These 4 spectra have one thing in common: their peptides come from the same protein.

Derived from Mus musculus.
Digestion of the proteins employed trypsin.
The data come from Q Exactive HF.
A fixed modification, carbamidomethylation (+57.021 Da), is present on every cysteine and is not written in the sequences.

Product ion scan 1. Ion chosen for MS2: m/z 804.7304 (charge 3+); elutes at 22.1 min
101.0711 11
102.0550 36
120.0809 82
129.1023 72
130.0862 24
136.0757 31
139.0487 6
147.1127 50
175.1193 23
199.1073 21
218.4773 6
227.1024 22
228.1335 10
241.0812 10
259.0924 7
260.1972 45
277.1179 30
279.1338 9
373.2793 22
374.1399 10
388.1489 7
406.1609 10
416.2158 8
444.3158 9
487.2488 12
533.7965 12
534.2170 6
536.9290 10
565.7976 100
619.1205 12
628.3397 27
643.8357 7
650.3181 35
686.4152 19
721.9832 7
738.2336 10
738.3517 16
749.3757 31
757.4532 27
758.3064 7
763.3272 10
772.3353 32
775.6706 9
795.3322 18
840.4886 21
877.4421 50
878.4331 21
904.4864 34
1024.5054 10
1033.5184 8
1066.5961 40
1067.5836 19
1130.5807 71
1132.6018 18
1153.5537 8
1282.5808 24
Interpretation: KTGEAYVQFEEPEM(+15.99)ANQALLK
Conf.: near certain, 99%
Also possible: none close
Peak assignments: 565.7976 = y10++; 120.0809 = F immonium; 129.1023 = y1-H2O; 1130.5807 = y10; 877.4421 = b8; 147.1127 = y1; 260.1972 = y2; 102.0550 = E immonium; 650.3181 = b6; 904.4864 = y8; 136.0757 = Y immonium; 749.3757 = b7; 277.1179 = FE internal; 757.4532 = y7; 1282.5808 = b11; 130.0862 = y1-NH3; 227.1024 = EP internal; 373.2793 = y3; 199.1073 = EP-CO internal; 840.4886 = y8-CH4SO; 686.4152 = y6; 487.2488 = b5; 533.7965 = y10-CH4SO++; 101.0711 = Q immonium; 1024.5054 = b9; 228.1335 = VQ internal; 406.1609 = FEE internal; 241.0812 = EE-H2O internal; 444.3158 = y4; 416.2158 = b4; 1153.5537 = b10; 1033.5184 = y9; 259.0924 = EE internal; 388.1489 = FEE-H2O internal; 534.2170 = QFEE internal

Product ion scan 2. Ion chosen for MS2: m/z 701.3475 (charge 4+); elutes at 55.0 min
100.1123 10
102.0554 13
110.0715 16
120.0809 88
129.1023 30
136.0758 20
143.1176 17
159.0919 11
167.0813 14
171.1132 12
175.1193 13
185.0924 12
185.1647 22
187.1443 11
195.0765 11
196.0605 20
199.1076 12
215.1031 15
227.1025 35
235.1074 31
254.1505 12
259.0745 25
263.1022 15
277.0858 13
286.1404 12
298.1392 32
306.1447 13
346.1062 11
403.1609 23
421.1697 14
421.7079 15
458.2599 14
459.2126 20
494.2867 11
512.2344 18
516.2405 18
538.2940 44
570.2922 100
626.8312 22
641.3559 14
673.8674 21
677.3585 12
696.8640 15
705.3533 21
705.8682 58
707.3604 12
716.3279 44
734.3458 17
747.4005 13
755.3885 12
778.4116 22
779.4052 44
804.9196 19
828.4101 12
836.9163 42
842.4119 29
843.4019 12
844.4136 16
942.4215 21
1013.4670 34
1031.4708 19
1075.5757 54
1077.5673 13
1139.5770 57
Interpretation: EM(+15.99)SEKLPEAVDFGTLPSLHFVHM(+15.99)R
Conf.: near certain, 99%
Also possible: none close
Peak assignments: 570.2922 = y9++; 120.0809 = F immonium; 705.8682 = y12++; 1139.5770 = y9; 1075.5757 = y9-CH4SO; 538.2940 = y9-CH4SO++; 779.4052 = y13++; 716.3279 = b6-H2O; 836.9163 = y14++; 227.1025 = PE internal; 1013.4670 = b9-H2O; 298.1392 = PEA internal; 235.1074 = DF-CO internal; 842.4119 = y6; 259.0745 = b2-H2O; 626.8312 = y10++; 778.4116 = y6-CH4SO; 942.4215 = b8-H2O; 705.3533 = y5; 673.8674 = y12-CH4SO++; 459.2126 = y3; 804.9196 = y14-CH4SO++; 1031.4708 = b9; 512.2344 = PEAVD internal; 516.2405 = b9++; 143.1176 = AV-CO internal; 734.3458 = b6; 110.0715 = H immonium; 263.1022 = DF internal; 421.7079 = y6++; 215.1031 = VD internal; 696.8640 = y12-H2O++; 167.0813 = PS-H2O internal; 421.1697 = DFGT internal; 641.3559 = y5-CH4SO; 458.2599 = SEKL internal; 175.1193 = y1; 277.0858 = b2; 306.1447 = FGT internal; 102.0554 = a1; 747.4005 = y13-CH4SO++; 677.3585 = y11++; 828.4101 = y14-NH3++; 185.0924 = PS internal; 171.1132 = AV internal; 286.1404 = AVD internal; 199.1076 = PE-CO internal; 346.1062 = b3-H2O; 494.2867 = y4-CH4SO

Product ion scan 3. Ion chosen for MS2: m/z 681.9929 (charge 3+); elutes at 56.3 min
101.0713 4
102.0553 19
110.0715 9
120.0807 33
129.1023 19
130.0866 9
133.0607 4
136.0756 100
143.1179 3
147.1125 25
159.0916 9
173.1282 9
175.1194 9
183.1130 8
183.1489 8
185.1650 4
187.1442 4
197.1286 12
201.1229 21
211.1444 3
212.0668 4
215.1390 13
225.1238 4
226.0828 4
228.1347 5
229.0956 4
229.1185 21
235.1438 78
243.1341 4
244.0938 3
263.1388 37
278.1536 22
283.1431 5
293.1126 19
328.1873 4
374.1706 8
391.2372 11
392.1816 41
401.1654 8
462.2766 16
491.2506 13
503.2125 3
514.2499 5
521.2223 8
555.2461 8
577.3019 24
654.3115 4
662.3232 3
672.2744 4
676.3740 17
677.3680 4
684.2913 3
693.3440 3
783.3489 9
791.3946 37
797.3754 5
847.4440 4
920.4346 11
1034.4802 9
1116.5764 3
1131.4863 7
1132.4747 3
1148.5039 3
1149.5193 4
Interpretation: YVEVYEINNEDVDALMK
Conf.: near certain, 99%
Also possible: none close
Peak assignments: 136.0756 = Y immonium; 235.1438 = a2; 392.1816 = b3; 263.1388 = b2; 791.3946 = y7; 147.1125 = y1; 577.3019 = y5; 278.1536 = y2; 201.1229 = VE-CO internal; 229.1185 = VE internal; 293.1126 = YE internal; 102.0553 = E immonium; 129.1023 = y1-H2O; 676.3740 = y6; 462.2766 = y4; 215.1390 = EI-CO internal; 491.2506 = b4; 920.4346 = y8; 391.2372 = y3; 130.0866 = y1-NH3; 1034.4802 = y9; 783.3489 = b6; 521.2223 = EVYE internal; 401.1654 = DVDA internal; 374.1706 = b3-H2O; 1131.4863 = y10-NH3; 228.1347 = IN internal; 328.1873 = VEV internal; 654.3115 = b5; 243.1341 = EI internal; 226.0828 = NE-H2O internal; 225.1238 = EI-H2O internal; 244.0938 = NE internal

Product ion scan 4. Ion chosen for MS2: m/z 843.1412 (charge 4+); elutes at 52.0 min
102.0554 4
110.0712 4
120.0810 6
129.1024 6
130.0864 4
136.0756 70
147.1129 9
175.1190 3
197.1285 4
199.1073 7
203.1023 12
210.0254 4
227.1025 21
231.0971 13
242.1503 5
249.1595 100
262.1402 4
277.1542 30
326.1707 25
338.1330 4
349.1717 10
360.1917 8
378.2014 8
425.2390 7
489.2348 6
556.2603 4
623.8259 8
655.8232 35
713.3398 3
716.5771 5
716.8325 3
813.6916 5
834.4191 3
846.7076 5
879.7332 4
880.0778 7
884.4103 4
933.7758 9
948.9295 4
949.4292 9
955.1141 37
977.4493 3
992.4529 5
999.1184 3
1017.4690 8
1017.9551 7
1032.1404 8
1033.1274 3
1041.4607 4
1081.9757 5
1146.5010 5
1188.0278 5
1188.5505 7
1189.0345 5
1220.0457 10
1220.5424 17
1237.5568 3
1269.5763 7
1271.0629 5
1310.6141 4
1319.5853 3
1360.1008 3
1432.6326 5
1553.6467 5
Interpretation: YITEPEVVFEEHEVNEDIRPM(+15.99)TAFESDK
Conf.: near certain, 99%
Also possible: none close
Peak assignments: 249.1595 = a2; 136.0756 = Y immonium; 955.1141 = y24+++; 655.8232 = y11++; 277.1542 = b2; 326.1707 = PEV internal; 227.1025 = EP internal; 1220.5424 = y20++ isotope; 231.0971 = y4-NH3++; 1220.0457 = y20++; 349.1717 = y3; 147.1129 = y1; 949.4292 = y16++ isotope; 1017.4690 = y17++; 378.2014 = b3; 360.1917 = b3-H2O; 623.8259 = y11-CH4SO++; 425.2390 = PEVV internal; 1269.5763 = y21++; 199.1073 = EP-CO internal; 120.0810 = F immonium; 129.1024 = y1-H2O; 489.2348 = b4-H2O; 1146.5010 = y19++; 1081.9757 = y18++; 846.7076 = y21+++; 813.6916 = y20+++; 1310.6141 = y22-NH3++; 1041.4607 = y9; 948.9295 = y16++; 879.7332 = y22+++; 130.0864 = y1-NH3; 102.0554 = E immonium; 884.4103 = y15++; 262.1402 = y2; 110.0712 = H immonium; 977.4493 = y9-CH4SO; 713.3398 = y12++

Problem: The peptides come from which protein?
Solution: G-rich sequence factor 1 (Grsf1, Q8C5Q4).

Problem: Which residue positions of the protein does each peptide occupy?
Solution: YVEVYEINNEDVDALMK (220-236), KTGEAYVQFEEPEMANQALLK (288-308), YITEPEVVFEEHEVNEDIRPMTAFESDK (348-375), EMSEKLPEAVDFGTLPSLHFVHMR (382-405).

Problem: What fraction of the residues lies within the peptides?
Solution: 90 of its 479 residues (19%).